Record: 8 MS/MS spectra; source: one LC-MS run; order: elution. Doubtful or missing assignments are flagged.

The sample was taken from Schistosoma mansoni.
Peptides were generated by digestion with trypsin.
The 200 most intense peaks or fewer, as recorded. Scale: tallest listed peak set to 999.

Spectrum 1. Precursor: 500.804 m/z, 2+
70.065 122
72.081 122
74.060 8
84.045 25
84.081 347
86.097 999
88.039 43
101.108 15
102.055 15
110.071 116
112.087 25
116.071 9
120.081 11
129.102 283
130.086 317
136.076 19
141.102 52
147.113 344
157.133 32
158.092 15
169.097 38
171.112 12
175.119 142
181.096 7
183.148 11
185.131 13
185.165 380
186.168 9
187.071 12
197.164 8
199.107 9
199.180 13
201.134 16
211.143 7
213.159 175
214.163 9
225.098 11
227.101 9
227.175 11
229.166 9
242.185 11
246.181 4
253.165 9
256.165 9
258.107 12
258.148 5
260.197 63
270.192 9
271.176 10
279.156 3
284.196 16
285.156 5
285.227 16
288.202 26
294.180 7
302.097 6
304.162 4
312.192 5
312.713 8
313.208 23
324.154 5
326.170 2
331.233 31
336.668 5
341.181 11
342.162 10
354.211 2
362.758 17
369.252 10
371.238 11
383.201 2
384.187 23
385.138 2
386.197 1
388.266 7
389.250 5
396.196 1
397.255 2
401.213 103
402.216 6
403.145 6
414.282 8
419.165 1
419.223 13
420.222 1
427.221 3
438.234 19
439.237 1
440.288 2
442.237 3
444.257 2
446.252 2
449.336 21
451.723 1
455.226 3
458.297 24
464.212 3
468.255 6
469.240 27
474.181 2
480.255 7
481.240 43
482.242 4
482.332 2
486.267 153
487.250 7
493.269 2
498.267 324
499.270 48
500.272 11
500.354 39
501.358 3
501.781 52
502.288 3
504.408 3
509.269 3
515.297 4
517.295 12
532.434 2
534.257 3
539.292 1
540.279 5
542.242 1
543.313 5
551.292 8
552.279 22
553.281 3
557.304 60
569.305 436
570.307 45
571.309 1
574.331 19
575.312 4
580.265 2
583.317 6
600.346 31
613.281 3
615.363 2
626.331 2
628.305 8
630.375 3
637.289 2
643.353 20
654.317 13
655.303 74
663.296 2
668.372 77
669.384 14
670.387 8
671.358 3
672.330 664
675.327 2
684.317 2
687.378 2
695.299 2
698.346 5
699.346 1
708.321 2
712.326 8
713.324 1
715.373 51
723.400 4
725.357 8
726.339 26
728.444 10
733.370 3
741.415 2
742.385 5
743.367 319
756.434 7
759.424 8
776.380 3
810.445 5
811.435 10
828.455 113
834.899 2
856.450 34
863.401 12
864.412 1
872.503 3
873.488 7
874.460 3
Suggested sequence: KLETAPTIK
Conf.: 55%
Fragment annotation: 86.10 imm(L/I), 84.08 imm(K-NH3), 147.11 y_1, 130.09 y_1-NH3, 129.10 y_1-H2O, 70.07 imm(P), 260.20 y_2, 84.05 imm(E-H2O), 458.30 y_4, 102.06 imm(E), 101.11 a_1, 242.19 b_2, 256.17 y_5-H2O 2+, 74.06 imm(T), 759.42 y_7, 294.18 int(PTI-H2O), 742.39 y_7-NH3, 543.31 b_5, 312.19 int(PTI), 723.40 b_7-H2O, 872.50 y_8, 630.38 y_6, 440.29 y_4-H2O, 741.42 b_7
Likely co-fragmented peptide: RLTDADAIK (2+, m/z 501.78): 270.19 b_2, 331.23 y_3, 371.24 b_3, 486.27 b_4, 517.30 y_5, 557.30 b_5, 672.33 b_6, 733.37 y_7, 743.37 b_7, 856.45 b_8

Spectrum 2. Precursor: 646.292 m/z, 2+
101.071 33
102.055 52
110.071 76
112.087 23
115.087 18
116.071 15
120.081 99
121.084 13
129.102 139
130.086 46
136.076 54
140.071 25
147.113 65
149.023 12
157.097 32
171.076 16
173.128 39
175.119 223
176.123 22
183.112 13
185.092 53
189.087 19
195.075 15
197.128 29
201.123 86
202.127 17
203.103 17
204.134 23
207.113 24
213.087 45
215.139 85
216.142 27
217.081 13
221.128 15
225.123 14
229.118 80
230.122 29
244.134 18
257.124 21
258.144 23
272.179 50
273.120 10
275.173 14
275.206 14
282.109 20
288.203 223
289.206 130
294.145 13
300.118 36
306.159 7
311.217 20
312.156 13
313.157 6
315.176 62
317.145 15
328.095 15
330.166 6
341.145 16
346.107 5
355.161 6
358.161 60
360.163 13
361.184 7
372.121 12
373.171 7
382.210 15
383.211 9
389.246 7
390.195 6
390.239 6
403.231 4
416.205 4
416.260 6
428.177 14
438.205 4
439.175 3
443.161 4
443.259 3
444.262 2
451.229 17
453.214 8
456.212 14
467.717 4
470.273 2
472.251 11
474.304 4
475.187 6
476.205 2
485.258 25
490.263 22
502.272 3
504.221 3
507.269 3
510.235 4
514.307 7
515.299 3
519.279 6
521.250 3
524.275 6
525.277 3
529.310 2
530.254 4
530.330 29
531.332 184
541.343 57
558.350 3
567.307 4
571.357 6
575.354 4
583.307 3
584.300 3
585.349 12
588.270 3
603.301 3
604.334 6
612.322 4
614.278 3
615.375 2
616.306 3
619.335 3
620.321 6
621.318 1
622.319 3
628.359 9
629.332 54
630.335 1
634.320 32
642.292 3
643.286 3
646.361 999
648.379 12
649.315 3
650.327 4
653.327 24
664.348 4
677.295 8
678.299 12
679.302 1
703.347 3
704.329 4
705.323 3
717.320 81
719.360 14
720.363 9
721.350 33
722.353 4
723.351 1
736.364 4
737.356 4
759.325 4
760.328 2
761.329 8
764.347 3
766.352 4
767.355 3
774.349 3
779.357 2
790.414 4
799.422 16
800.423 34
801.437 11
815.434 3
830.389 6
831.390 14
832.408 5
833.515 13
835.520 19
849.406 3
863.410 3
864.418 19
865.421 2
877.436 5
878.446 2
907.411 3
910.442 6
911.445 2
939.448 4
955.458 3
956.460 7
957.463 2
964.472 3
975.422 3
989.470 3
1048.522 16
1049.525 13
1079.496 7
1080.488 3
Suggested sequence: TSQNDAEGDLGGK
Conf.: 90%
Molecular formula: C50H82N16O24 | Calculated mass: 1290.5688 Da | Share of listed intensity explained: 10%
Fragment annotation: 129.10 y_1-H2O, 147.11 y_1, 102.06 imm(E), 130.09 y_1-NH3, 300.12 b_3-NH3, 101.07 imm(Q), 204.13 y_2, 189.09 b_2, 244.13 y_3-NH3, 171.08 b_2-H2O, 317.15 b_3, 975.42 y_10

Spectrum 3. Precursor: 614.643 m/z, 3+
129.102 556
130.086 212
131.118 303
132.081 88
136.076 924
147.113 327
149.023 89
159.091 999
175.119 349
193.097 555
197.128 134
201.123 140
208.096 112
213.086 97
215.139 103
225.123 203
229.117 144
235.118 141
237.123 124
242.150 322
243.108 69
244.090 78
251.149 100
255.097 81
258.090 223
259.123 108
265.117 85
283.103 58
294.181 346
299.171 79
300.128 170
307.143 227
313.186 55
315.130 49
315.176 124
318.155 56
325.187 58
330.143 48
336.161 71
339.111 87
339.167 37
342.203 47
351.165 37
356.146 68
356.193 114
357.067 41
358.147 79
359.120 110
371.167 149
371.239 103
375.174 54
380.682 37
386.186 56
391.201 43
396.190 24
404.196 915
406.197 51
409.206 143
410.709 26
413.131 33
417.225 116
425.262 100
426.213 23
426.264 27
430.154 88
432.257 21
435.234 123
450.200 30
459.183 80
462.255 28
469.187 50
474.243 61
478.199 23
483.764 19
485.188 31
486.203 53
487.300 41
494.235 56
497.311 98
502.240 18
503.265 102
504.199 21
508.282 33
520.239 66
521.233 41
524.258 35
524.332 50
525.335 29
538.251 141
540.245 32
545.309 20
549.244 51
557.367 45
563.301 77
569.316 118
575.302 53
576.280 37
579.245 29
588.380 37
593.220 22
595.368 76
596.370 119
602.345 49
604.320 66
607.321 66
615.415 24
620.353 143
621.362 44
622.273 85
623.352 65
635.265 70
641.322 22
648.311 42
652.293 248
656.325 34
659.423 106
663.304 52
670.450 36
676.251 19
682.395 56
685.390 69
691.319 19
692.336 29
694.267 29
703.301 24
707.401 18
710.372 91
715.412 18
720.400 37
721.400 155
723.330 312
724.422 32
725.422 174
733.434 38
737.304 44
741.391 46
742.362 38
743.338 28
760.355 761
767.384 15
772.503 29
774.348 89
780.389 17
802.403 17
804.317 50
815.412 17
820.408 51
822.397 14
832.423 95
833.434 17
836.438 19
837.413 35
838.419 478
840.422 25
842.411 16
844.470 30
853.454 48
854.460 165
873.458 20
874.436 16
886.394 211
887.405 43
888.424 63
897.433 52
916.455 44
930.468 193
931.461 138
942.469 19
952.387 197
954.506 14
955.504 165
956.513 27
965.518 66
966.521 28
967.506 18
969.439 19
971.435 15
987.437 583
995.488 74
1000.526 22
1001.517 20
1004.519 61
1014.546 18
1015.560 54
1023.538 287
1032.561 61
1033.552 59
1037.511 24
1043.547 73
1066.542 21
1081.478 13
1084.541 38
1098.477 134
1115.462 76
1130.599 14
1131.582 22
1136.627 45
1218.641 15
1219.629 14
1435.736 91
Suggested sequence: GYWGNQIGKPHTVPC[Carbamidomethyl]K
Conf.: 99%
Molecular formula: C83H124N24O22S | Calculated mass: 1840.9043 Da | Share of listed intensity explained: 32%
Fragment annotation: 159.09 imm(W), 136.08 imm(Y), 404.20 y_3, 129.10 y_1-H2O, 193.10 a_2, 838.42 y_7, 147.11 y_1, 1023.54 y_9, 307.14 y_2, 130.09 y_1-NH3, 300.13 int(GNQ), 435.23 int(PHTV), 356.19 int(NQI), 503.27 y_4, 1435.74 y_13, 299.17 int(QIG), 604.32 y_5, 386.19 y_3-H2O, 494.24 b_9-NH3 2+, 820.41 y_7-H2O, 1136.63 y_10, 410.71 y_7-H2O 2+, 483.76 y_8 2+, 802.40 y_14-H2O 2+
Likely co-fragmented peptide: LQTYANEDFK (2+, m/z 614.80): 242.15 b_2, 294.18 y_2, 409.21 y_3, 538.25 y_4, 652.29 y_5, 723.33 y_6, 886.39 y_7, 987.44 y_8

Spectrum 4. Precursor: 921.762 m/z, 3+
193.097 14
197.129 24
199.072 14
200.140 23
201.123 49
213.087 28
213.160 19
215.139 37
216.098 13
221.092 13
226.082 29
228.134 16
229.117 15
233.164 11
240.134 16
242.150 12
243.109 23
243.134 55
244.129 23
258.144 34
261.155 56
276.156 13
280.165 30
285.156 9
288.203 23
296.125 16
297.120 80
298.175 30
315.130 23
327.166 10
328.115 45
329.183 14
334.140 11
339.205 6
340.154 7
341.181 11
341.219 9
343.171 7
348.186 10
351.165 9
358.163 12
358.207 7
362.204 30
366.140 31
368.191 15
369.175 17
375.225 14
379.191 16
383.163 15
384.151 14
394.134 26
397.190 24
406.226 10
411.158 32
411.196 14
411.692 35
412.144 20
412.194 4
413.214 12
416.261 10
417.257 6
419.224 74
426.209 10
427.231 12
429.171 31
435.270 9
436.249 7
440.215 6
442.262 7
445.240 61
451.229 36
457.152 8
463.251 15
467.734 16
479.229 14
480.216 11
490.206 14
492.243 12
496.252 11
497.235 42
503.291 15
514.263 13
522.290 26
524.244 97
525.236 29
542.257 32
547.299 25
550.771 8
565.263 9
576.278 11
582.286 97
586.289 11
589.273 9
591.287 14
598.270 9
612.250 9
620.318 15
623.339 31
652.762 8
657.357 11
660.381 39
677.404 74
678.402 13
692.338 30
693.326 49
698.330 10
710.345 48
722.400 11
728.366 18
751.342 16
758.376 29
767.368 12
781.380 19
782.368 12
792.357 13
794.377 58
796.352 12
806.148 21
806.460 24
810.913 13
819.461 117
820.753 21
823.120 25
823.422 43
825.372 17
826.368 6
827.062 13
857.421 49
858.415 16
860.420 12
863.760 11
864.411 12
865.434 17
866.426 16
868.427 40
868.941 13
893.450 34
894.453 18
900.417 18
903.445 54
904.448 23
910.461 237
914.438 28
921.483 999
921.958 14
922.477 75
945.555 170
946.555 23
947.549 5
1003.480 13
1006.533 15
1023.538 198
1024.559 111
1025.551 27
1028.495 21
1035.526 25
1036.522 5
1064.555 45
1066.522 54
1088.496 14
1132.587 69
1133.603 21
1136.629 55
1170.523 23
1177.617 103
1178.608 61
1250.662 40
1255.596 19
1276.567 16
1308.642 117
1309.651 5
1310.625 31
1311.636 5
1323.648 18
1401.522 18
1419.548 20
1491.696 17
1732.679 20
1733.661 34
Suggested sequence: VIPDDESQRENC[Carbamidomethyl]TSPSEPVTFVEK
Conf.: 90%
Molecular formula: C116H183N31O45S | Calculated mass: 2762.2705 Da | Share of listed intensity explained: 6%
Fragment annotation: 819.46 y_7, 1132.59 y_10, 258.14 y_2-H2O, 623.34 y_5, 522.29 y_4, 1035.53 y_9, 213.16 b_2, 375.23 y_3, 276.16 y_2, 722.40 y_6, 1036.52 y_9 isotope

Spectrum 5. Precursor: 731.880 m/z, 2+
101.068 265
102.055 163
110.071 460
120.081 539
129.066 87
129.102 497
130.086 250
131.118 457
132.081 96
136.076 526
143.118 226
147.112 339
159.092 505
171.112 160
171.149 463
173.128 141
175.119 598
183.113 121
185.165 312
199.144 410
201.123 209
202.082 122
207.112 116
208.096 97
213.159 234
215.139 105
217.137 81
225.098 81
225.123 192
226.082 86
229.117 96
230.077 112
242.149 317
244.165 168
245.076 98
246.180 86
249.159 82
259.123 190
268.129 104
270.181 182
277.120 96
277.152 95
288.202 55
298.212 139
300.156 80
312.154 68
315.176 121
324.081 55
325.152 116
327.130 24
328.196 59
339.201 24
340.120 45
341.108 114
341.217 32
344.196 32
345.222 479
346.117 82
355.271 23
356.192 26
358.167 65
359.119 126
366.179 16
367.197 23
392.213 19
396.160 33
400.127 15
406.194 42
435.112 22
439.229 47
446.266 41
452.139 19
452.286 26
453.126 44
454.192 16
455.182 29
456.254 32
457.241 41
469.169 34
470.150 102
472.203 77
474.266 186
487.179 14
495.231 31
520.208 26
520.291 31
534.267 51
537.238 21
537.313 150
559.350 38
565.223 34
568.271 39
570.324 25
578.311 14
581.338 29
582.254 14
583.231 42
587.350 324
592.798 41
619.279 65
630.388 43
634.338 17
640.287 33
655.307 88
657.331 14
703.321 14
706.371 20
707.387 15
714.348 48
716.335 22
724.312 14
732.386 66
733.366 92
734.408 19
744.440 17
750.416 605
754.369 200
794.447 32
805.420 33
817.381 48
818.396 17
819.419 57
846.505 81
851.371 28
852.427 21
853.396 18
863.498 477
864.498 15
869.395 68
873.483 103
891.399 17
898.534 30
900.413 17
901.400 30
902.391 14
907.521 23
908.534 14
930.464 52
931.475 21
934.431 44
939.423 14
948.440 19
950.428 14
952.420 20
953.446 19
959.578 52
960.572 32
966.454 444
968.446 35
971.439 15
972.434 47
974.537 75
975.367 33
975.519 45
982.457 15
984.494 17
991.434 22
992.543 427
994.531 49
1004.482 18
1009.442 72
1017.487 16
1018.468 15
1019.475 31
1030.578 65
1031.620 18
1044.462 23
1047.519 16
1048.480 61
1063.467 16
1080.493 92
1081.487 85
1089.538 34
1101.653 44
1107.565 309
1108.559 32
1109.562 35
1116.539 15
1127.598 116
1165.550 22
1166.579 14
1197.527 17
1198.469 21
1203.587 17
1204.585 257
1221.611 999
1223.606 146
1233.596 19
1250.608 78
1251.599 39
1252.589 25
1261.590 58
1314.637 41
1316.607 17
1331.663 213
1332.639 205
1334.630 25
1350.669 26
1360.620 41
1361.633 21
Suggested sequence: IQNDELYLEGIR
Conf.: 99%
Molecular formula: C64H103N17O22 | Calculated mass: 1461.7464 Da | Share of listed intensity explained: 35%
Fragment annotation: 1221.61 y_10, 750.42 y_6, 175.12 y_1, 136.08 imm(Y), 345.22 y_3, 863.50 y_7, 992.54 y_8, 587.35 y_5, 242.15 b_2, 1107.57 y_9, 1204.59 y_10-NH3, 1331.66 y_11-H2O, 1332.64 y_11-NH3, 225.12 b_2-NH3, 474.27 y_4, 102.06 imm(E), 359.12 int(NDE), 341.11 int(NDE-H2O), 300.16 int(LEG), 472.20 int(NDEL), 974.54 y_8-H2O, 328.20 a_3, 288.20 y_2, 975.52 y_8-NH3, 583.23 b_5-NH3, 406.19 int(ELY), 457.24 y_4-NH3, 1109.56 y_9 2nd isotope, 1108.56 y_9 isotope, 456.25 y_4-H2O, 356.19 b_3, 570.32 y_5-NH3, 367.20 y_6-NH3 2+, 454.19 b_4-NH3, 864.50 y_7 isotope, 582.25 b_5-H2O, 487.18 int(QNDE)

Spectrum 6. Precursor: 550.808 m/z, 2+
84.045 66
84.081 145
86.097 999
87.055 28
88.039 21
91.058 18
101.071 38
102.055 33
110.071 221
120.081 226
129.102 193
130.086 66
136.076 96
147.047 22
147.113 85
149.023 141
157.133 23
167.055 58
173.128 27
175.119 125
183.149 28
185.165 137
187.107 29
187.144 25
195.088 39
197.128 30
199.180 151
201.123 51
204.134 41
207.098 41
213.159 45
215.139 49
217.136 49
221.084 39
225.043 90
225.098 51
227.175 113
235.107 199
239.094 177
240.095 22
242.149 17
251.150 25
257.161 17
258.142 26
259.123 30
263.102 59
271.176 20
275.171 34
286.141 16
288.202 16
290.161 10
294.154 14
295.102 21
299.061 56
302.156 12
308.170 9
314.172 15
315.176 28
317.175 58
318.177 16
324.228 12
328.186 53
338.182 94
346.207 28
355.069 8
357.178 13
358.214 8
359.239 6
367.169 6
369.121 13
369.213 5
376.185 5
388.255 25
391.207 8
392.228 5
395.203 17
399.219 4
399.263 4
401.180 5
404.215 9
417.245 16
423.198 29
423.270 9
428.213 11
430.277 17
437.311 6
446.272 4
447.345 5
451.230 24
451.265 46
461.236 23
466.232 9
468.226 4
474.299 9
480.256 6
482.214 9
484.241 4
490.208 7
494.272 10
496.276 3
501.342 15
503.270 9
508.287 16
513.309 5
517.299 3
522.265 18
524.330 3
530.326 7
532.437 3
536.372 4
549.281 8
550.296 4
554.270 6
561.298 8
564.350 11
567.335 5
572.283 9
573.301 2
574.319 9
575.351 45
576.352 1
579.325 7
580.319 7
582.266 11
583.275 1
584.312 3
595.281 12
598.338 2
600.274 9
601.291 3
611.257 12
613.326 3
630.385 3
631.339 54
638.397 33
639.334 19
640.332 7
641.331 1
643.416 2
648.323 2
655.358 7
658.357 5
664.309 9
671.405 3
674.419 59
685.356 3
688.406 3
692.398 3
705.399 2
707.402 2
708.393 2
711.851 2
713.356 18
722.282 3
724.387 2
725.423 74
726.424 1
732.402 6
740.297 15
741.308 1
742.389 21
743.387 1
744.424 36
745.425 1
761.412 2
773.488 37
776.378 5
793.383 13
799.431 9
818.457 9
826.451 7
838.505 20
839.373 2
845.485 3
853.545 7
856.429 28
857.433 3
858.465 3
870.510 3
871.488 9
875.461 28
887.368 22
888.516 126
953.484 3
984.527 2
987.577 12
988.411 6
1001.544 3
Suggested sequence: DFISHLLQK
Conf.: 99%
Molecular formula: C51H81N13O14 | Calculated mass: 1099.6026 Da | Share of listed intensity explained: 45%
Fragment annotation: 86.10 imm(L/I), 120.08 imm(F), 110.07 imm(H), 235.11 a_2, 129.10 y_1-H2O, 84.08 imm(K-NH3), 338.18 int(ISH), 147.11 y_1, 725.42 y_6, 130.09 y_1-NH3, 84.05 imm(Q-NH3), 263.10 b_2, 451.27 int(ISHL), 101.07 imm(Q), 275.17 y_2, 638.40 y_5, 258.14 y_2-NH3, 388.26 y_3, 88.04 a_1, 838.51 y_7, 713.36 b_6, 257.16 y_2-H2O, 501.34 y_4, 357.18 b_6 2+, 582.27 b_5-H2O, 600.27 b_5, 572.28 a_5, 826.45 b_7, 376.19 b_3, 708.39 y_6-NH3, 726.42 y_6 isotope, 583.28 b_5-H2O isotope
Likely co-fragmented peptide: IVDVVTSVLR (2+, m/z 550.84): 175.12 y_1, 213.16 b_2, 288.20 y_2, 328.19 b_3, 474.30 y_4, 575.35 y_5, 674.42 y_6, 773.49 y_7, 888.52 y_8, 987.58 y_9

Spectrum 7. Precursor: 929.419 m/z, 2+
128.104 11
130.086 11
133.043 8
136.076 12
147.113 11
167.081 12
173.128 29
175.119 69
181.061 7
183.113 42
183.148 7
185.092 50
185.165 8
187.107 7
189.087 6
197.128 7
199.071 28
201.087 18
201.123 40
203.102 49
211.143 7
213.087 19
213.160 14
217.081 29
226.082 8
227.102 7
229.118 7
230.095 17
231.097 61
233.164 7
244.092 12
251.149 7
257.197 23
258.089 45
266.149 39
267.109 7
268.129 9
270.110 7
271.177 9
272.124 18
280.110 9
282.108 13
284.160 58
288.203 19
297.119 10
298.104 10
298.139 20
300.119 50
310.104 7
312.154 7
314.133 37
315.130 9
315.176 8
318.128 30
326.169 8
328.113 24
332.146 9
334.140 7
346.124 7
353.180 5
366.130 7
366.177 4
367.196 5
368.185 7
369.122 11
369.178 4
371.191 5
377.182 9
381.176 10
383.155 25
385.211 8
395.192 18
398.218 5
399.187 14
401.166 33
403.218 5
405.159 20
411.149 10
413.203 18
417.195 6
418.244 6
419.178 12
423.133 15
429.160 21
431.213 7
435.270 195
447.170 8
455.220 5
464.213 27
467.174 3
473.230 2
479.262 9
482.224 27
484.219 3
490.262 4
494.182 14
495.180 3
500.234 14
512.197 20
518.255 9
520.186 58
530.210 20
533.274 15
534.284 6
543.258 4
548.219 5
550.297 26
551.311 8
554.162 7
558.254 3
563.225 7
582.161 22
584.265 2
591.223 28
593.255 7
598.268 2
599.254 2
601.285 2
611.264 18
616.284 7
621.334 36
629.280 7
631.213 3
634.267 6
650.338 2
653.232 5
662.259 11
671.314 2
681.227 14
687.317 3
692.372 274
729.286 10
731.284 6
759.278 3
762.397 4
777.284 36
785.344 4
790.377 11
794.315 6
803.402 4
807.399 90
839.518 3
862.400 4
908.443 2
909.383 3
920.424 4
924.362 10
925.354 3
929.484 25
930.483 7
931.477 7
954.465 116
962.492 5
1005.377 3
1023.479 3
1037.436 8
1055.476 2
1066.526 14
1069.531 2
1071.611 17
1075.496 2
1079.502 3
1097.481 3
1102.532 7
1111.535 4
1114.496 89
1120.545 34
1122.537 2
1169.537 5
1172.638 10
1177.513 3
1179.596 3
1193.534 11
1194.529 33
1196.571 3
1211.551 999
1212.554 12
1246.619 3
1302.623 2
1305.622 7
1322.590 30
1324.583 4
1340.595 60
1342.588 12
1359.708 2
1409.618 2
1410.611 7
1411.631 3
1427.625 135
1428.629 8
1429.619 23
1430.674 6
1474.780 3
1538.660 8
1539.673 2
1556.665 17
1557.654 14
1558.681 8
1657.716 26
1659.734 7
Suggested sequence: VTTESEPC[Carbamidomethyl]FDAADFIR
Conf.: 99%
Molecular formula: C80H120N20O29S | Calculated mass: 1856.8251 Da | Share of listed intensity explained: 72%
Fragment annotation: 1211.55 y_10, 692.37 y_6, 435.27 y_3, 1427.63 y_12, 954.47 y_8, 807.40 y_7, 1114.50 y_9, 175.12 y_1, 231.10 int(TE), 1340.60 y_11, 284.16 b_3-H2O, 520.19 int(PC[Carbamidomethyl]FD), 300.12 int(TES-H2O), 185.09 int(TT-H2O), 203.10 int(TT), 258.09 int(PC[Carbamidomethyl]), 183.11 b_2-H2O, 201.12 b_2, 314.13 int(SEP), 621.33 y_5, 1194.53 y_10-NH3, 318.13 int(TES), 1322.59 y_11-H2O, 217.08 int(ES), 173.13 a_2, 591.22 int(PC[Carbamidomethyl]FDA), 199.07 int(ES-H2O), 550.30 y_4, 1657.72 y_14, 328.11 int(ESE-H2O), 405.16 int(PC[Carbamidomethyl]F), 213.09 int(TE-H2O), 288.20 y_2, 413.20 b_4-H2O, 1556.67 y_13, 230.10 int(PC[Carbamidomethyl]-CO), 423.13 int(C[Carbamidomethyl]FD), 533.27 y_4-NH3, 500.23 b_5-H2O, 1212.55 y_10 isotope, 419.18 int(TTES), 790.38 y_7-NH3, 662.26 int(PC[Carbamidomethyl]FDAA), 1193.53 y_10-H2O, 332.15 int(TTE), 271.18 y_2-NH3, 133.04 imm(C(cam)), 447.17 int(TESE), 1538.66 y_13-H2O, 1428.63 y_12 isotope, 334.14 int(FDA), 629.28 b_6-H2O, 431.21 b_4, 227.10 int(EP), 346.12 int(ESE), 1410.61 y_12-NH3, 189.09 int(ES-CO), 418.24 y_3-NH3, 403.22 a_4, 1097.48 y_9-NH3, 1409.62 y_12-H2O, 1539.67 y_13-H2O isotope

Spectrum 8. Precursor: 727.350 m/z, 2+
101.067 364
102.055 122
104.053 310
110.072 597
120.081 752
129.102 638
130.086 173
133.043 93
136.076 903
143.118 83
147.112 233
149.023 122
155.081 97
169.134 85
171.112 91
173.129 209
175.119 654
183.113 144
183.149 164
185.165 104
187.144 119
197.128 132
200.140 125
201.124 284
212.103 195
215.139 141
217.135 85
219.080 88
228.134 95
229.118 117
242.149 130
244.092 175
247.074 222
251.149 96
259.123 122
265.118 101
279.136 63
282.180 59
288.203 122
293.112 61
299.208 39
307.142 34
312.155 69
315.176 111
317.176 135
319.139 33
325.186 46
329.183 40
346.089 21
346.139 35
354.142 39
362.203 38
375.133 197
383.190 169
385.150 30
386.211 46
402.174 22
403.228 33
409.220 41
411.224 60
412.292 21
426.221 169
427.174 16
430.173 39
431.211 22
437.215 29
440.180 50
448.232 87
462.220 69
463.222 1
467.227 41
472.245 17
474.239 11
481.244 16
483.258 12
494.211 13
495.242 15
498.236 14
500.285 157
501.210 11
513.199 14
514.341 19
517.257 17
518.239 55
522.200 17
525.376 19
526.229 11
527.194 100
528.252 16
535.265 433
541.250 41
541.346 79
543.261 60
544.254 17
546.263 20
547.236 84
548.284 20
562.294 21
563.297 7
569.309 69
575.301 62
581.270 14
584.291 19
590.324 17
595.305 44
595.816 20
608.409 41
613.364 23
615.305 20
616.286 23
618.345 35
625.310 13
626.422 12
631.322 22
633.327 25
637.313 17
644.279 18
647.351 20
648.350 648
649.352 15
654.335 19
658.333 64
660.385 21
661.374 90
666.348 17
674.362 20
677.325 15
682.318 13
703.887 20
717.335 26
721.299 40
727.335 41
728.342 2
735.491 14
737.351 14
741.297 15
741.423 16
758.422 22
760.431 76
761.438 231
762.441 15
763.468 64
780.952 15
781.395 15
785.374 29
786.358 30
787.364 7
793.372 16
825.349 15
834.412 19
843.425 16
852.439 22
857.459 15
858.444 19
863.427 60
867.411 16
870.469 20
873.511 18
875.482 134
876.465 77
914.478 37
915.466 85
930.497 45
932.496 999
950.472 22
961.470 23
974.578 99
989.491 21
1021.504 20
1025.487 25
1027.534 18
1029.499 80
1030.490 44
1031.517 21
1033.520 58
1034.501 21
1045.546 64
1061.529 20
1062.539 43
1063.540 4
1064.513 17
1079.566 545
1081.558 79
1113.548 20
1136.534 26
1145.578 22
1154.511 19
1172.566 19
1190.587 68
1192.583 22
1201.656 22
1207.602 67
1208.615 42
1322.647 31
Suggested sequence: MDQFGNILSC[Carbamidomethyl]LR
Conf.: 99%
Molecular formula: C61H100N18O19S2 | Calculated mass: 1452.6854 Da | Share of listed intensity explained: 36%
Fragment annotation: 932.50 y_8, 120.08 imm(F), 175.12 y_1, 648.35 y_5, 1079.57 y_9, 535.27 y_4, 104.05 imm(M), 761.44 y_6, 247.07 b_2, 375.13 b_3, 875.48 y_7, 288.20 y_2, 133.04 imm(C(cam)), 219.08 a_2, 448.23 y_3, 915.47 y_8-NH3, 1190.59 y_10-NH3, 518.24 y_4-NH3, 595.31 y_10-H2O 2+, 1062.54 y_9-NH3, 914.48 y_8-H2O, 319.14 int(FGN), 1322.65 y_11, 431.21 y_3-NH3, 631.32 y_5-NH3, 858.44 y_7-NH3, 522.20 b_4, 517.26 y_4-H2O, 857.46 y_7-H2O, 762.44 y_6 isotope, 649.35 y_5 isotope, 474.24 int(ILSC[Carbamidomethyl]), 1063.54 y_9-NH3 isotope